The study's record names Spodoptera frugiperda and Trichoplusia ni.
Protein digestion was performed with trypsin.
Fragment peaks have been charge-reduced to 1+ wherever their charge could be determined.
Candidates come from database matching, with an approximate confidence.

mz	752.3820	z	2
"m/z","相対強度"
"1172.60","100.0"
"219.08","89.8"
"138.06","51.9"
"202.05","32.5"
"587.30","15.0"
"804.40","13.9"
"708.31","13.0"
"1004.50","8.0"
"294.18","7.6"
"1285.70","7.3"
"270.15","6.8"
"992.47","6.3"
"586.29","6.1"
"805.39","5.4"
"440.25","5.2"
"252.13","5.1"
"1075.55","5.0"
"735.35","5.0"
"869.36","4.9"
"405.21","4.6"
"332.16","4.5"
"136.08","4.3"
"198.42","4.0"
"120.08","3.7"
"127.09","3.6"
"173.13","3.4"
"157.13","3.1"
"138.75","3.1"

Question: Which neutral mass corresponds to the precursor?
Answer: 1502.749 Da [(m/z − 1.00728) × 2].

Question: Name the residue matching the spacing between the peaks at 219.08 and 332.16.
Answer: The two peaks differ by 113.08; this matches leucine or isoleucine (L/I), residue mass 113.08.

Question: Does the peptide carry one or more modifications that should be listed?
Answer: The answer is yes: oxidation on M2.

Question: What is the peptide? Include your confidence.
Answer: AM[+15.9949]IPATVAFYEFK
Chance of being right: 0.99
Could also be: none in contention

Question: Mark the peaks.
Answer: y(2) at 294.18; y(4) at 586.29; y(6) at 804.40; y(9) at 1075.55; y(10) at 1172.60; b(2) at 219.08; b(3) at 332.16; internal PAT-H2O at 252.13; internal PAT at 270.15; internal PATVA at 440.25; imm. F at 120.08; imm. Y at 136.08

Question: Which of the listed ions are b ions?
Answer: b2 and b3.

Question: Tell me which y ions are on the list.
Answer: y2, y4, y6, y9 and y10.

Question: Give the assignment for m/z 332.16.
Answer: m/z 332.16 is assigned as b(3), that is, the first 3 residues (AMI), charge 1+.

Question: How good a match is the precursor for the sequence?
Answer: Referenced to the computed m/z of 752.3812, the error is +1.0 ppm.